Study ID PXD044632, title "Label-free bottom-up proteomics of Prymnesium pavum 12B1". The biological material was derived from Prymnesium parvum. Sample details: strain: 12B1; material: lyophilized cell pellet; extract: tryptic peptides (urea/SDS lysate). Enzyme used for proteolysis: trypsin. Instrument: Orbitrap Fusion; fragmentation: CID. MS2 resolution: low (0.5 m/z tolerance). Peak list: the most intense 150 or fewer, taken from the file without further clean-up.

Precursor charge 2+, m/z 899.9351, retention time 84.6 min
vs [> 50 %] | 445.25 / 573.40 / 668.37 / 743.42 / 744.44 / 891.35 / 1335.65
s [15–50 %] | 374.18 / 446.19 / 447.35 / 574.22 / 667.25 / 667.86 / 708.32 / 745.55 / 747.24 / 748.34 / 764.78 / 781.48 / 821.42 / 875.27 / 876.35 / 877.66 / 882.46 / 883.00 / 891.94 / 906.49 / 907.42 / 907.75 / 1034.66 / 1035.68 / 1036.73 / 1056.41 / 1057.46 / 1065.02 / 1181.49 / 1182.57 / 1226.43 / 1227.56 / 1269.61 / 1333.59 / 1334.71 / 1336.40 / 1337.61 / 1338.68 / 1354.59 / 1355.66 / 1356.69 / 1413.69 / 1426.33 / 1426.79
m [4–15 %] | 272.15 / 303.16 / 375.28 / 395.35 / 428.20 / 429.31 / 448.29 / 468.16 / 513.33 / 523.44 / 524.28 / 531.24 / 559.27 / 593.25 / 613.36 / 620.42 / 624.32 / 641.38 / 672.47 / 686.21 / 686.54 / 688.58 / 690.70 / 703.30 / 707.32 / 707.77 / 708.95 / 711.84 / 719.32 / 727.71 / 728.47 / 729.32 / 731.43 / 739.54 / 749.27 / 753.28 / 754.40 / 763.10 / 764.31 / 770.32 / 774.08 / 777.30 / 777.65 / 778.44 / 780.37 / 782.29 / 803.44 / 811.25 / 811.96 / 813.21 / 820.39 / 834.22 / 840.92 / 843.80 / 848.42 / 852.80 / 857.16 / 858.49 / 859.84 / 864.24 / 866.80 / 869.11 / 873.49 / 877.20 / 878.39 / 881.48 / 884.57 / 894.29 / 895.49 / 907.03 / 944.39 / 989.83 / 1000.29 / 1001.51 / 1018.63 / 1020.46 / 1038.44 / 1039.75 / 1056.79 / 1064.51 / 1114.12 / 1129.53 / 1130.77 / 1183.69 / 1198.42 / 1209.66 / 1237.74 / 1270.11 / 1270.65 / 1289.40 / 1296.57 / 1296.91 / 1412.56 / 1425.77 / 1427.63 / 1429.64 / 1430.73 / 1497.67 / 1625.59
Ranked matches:
#1 SALDGSSFQYGLQAAQR (near certain)
Precursor error: -5.0 ppm
Bonds covered: 13 of 16
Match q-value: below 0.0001
From protein: Alpha-1,6-mannosyl-glycoprotein 6-beta-N-acetylglucosaminyltransferase (AB1Y20_018013, A0AB34JMU1)
Taxon: Prymnesium parvum
Peak identities: b3 272.15, y2 303.16, y3 374.18, y3 13C 375.28, y4-NH3 428.20, y4 445.25, y4 13C 446.19, b6-H2O 513.33, b6 531.24, y5 573.40, y5 13C 574.22, y6-H2O 668.37, y6 686.54, y7 743.42, b8-H2O 747.24, b9-NH3 876.35, b9-NH3 13C 877.20, precursor-H2O^2 891.35, y8 906.49, y9 1034.66, b10-H2O 1038.44, b10 1056.41, y10 1181.49, y10 13C 1182.57, b13-NH3 1337.61, b13 1354.59, y12 1355.66, y12 13C 1356.69, y13 1412.56, b14 1425.77